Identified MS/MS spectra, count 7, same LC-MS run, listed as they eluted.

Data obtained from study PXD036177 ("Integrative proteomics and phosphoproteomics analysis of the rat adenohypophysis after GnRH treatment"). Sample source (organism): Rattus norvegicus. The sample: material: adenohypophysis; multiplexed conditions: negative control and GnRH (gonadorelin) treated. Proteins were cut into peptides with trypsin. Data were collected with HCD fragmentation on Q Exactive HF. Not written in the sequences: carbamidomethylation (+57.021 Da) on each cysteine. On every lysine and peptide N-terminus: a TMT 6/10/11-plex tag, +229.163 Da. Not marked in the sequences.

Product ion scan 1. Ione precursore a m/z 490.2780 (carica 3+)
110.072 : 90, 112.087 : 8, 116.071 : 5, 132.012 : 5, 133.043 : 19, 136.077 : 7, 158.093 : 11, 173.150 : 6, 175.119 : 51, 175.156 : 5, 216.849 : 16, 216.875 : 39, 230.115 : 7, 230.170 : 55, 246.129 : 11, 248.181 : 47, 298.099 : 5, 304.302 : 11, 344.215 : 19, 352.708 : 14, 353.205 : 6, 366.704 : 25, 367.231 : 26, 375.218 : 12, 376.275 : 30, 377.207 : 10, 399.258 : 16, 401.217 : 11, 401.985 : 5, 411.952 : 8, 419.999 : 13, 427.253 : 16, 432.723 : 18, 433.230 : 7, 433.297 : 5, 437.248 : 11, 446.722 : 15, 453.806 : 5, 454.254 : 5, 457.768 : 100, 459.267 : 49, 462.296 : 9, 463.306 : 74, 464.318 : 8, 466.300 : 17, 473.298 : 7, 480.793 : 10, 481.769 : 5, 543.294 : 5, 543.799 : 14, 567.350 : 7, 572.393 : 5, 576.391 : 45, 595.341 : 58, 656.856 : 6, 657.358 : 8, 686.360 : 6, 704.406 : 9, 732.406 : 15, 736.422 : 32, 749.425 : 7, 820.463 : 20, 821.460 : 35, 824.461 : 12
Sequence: HVEHCLSK via the M+1 peak [99%]
Peak annotations:
110.072: H immonium
133.043: C(cam) immonium
230.170: whole tag
366.704: b4(2+)
367.231: b1
376.275: y1
437.248: y5(2+)
446.722: b5(2+)
463.306: y2
466.300: b2
567.350: a3
576.391: y3
595.341: b3
704.406: a4
732.406: b4
736.422: y4

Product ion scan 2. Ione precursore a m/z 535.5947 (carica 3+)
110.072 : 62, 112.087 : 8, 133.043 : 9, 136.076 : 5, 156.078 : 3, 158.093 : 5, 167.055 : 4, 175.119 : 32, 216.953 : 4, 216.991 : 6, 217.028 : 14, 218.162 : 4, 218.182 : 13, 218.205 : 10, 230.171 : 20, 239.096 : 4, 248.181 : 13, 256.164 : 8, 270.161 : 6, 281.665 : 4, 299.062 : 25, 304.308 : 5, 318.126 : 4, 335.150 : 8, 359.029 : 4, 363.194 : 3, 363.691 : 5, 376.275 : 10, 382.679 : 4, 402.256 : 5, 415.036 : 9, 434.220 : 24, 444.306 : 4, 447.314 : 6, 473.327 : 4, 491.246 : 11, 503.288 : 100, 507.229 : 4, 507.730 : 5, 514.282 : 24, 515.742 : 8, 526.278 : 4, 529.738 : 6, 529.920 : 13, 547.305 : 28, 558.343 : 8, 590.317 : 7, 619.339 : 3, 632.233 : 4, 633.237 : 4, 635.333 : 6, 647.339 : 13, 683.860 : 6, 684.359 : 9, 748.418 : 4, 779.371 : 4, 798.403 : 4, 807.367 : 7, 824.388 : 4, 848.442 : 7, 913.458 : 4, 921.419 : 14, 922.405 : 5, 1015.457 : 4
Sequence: TCVGCNHLVCR [99%]
Peak annotations:
110.072: H immonium
112.087: R-NH3 immonium
133.043: C(cam) immonium
158.093: y1-NH3
175.119: y1
230.171: whole tag
318.126: y2-NH3
335.150: y2
434.220: y3
491.246: b2
529.738: b7(2+)
529.920: prec-NH3(3+)
547.305: y4
590.317: b3
647.339: b4
684.359: y5
779.371: a5
798.403: y6
807.367: b5
921.419: b6
1015.457: y8

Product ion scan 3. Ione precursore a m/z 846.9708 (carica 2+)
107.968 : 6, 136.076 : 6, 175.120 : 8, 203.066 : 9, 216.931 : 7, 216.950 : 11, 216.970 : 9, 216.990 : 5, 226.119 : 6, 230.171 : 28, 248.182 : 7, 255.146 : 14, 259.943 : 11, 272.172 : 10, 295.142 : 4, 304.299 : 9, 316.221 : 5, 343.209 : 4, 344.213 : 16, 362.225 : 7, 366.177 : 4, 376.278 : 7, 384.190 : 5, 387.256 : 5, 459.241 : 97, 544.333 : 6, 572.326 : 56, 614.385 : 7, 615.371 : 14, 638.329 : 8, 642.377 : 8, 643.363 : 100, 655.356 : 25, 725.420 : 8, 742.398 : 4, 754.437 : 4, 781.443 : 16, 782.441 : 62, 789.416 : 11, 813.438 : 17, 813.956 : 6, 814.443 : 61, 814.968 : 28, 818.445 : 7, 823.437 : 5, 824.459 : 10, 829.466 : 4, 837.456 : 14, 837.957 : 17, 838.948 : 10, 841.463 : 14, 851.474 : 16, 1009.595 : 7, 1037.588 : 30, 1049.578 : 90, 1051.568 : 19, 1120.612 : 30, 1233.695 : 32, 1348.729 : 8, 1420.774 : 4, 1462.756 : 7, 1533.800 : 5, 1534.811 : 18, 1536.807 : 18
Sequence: NDLAPTPVPQSAPR via the M+1 peak [99%]
Peak annotations:
175.120: y1
226.119: internal PQ
230.171: whole tag
255.146: y2-NH3
272.172: y2
316.221: a1
343.209: y3
344.213: b1
384.190: internal PQSA
459.241: b2
544.333: a3
572.326: b3
615.371: a4
638.329: y6-NH3
643.363: b4
655.356: y6
837.456: prec-H2O(2+)
837.957: prec-NH3(2+)
841.463: b6
851.474: y8
1009.595: a8
1037.588: b8
1049.578: y10
1120.612: y11
1233.695: y12
1348.729: y13
1420.774: b12

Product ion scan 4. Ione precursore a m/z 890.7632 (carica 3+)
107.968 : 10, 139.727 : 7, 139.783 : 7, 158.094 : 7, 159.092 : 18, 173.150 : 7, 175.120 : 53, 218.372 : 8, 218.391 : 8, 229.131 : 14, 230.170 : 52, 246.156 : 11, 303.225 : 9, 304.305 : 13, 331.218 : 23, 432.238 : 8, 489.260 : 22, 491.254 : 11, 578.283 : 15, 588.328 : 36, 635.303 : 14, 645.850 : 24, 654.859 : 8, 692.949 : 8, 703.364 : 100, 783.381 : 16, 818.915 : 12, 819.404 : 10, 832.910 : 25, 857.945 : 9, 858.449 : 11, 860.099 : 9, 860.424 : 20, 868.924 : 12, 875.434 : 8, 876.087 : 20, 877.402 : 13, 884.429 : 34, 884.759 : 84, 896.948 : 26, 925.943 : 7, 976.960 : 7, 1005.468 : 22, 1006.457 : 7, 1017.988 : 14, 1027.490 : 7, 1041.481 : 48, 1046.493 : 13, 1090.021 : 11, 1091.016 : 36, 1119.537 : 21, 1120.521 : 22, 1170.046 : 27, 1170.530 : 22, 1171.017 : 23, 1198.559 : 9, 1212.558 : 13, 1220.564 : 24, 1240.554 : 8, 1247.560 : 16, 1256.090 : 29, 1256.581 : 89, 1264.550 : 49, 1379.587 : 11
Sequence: TCSGPSNKDCVQCEVGWAR via the M+1 peak [99%]
Peak annotations:
158.094: y1-NH3
159.092: W immonium
175.120: y1
229.131: y2-NH3
230.170: whole tag
246.156: y2
303.225: a1
331.218: b1
432.238: y3
489.260: y4
491.254: b2
578.283: b3
588.328: y5
635.303: b4
645.850: b8(2+)
703.364: b9(2+)
783.381: b10(2+)
832.910: b11(2+)
860.424: y12-NH3(2+)
868.924: y12(2+)
877.402: y7
884.429: prec-H2O(3+)
884.759: prec-NH3(3+)
896.948: b12(2+)
925.943: y13(2+)
976.960: b13(2+)
1005.468: y8
1017.988: y15(2+)
1041.481: b14(2+)
1046.493: y16(2+)
1090.021: y17(2+)
1091.016: b15(2+)
1119.537: b16(2+)
1170.046: y18(2+)
1212.558: b17(2+)
1264.550: y10
1379.587: y11

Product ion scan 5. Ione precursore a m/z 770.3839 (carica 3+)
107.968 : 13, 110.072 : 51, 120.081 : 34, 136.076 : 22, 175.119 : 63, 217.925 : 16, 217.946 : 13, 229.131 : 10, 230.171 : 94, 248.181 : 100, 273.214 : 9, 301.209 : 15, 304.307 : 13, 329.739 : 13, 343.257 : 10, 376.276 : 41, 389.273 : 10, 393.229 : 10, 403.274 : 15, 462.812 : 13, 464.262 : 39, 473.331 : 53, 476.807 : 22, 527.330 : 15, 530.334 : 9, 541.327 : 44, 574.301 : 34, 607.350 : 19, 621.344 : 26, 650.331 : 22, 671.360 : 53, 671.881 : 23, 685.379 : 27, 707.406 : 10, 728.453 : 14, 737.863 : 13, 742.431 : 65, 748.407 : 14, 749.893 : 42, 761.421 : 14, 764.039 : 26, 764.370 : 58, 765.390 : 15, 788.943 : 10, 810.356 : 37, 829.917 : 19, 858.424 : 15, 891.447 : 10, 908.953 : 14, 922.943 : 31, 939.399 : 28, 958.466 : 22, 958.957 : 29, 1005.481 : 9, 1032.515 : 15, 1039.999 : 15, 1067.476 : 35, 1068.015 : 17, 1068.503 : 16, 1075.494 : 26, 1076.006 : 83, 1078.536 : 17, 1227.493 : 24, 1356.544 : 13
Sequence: AKFFECQECGEAFAR via the M+1 peak [99%]
Peak annotations:
120.081: F immonium
175.119: y1
229.131: y2-NH3
230.171: whole tag
273.214: a1
301.209: b1
329.739: b2(2+)
393.229: y3
403.274: b3(2+)
464.262: y4
476.807: b4(2+)
541.327: b5(2+)
621.344: b6(2+)
650.331: y6
685.379: b7(2+)
749.893: b8(2+)
764.039: prec-H2O(3+)
764.370: prec-NH3(3+)
810.356: y7
829.917: b9(2+)
858.424: b10(2+)
922.943: b11(2+)
939.399: y8
958.466: b12(2+)
1067.476: y9
1227.493: y10
1356.544: y11

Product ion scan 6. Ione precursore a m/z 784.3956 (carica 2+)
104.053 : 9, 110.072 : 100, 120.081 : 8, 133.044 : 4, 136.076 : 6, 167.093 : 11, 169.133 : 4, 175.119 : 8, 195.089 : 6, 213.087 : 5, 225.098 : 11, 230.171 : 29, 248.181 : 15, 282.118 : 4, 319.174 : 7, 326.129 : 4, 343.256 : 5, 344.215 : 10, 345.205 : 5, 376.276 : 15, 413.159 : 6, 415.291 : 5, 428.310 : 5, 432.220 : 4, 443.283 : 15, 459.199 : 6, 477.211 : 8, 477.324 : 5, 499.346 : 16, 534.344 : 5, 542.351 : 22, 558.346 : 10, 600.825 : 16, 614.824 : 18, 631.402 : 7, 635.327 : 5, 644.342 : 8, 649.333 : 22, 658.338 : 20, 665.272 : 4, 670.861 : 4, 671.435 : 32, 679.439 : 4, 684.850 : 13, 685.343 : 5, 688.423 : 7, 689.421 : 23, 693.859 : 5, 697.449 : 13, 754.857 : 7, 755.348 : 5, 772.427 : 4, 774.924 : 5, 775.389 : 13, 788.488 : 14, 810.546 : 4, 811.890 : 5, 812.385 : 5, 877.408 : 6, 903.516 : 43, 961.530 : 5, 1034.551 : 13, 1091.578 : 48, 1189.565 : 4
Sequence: NVVFVDMGHSAY [99%]
Peak annotations:
104.053: M immonium
110.072: H immonium
120.081: F immonium
136.076: Y immonium
167.093: internal GH-CO
195.089: internal GH
225.098: internal HS
230.171: whole tag
282.118: internal GHS
326.129: internal MGH
344.215: b1
413.159: internal MGHS
415.291: a2
443.283: b2
459.199: y4-H2O
477.211: y4
542.351: b3
614.824: b9(2+)
649.333: b10-H2O(2+)
658.338: b10(2+)
665.272: y6
684.850: b11-H2O(2+)
685.343: b11-NH3(2+)
689.421: b4
693.859: b11(2+)
775.389: prec-H2O(2+)
788.488: b5
903.516: b6
1034.551: b7
1091.578: b8

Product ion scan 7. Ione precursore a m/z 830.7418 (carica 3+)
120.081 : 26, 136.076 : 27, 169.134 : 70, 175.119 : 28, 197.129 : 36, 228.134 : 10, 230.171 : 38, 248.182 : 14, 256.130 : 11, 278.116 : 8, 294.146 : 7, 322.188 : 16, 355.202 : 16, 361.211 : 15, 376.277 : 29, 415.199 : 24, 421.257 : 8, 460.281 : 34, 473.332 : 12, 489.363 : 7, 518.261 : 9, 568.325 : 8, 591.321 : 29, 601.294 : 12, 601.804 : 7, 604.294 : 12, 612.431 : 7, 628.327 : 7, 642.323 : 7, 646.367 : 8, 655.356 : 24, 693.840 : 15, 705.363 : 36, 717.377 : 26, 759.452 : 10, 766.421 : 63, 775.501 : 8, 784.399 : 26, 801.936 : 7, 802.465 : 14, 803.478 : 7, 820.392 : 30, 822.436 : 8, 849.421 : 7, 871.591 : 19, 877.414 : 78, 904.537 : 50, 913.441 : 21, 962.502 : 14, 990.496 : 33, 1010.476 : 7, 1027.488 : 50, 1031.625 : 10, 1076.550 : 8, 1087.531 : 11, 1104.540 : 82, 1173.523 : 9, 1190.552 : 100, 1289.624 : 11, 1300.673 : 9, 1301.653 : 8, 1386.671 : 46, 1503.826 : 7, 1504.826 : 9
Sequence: MVMNN[Deamidated]GLNPVYNEESFVFR [99%]
Peak annotations:
120.081: F immonium
136.076: Y immonium
169.134: internal PV-CO
175.119: y1
197.129: internal PV
228.134: internal LN
230.171: whole tag
278.116: internal YN
322.188: y2
361.211: b1
421.257: y3
460.281: b2
568.325: y4
591.321: b3
655.356: y5
693.840: y11(2+)
705.363: b4
784.399: y6
820.392: b5
849.421: a6
877.414: b6
913.441: y7
962.502: a7
990.496: b7
1027.488: y8
1076.550: a8
1104.540: b8
1173.523: y9-NH3
1190.552: y9
1289.624: y10
1300.673: b10
1386.671: y11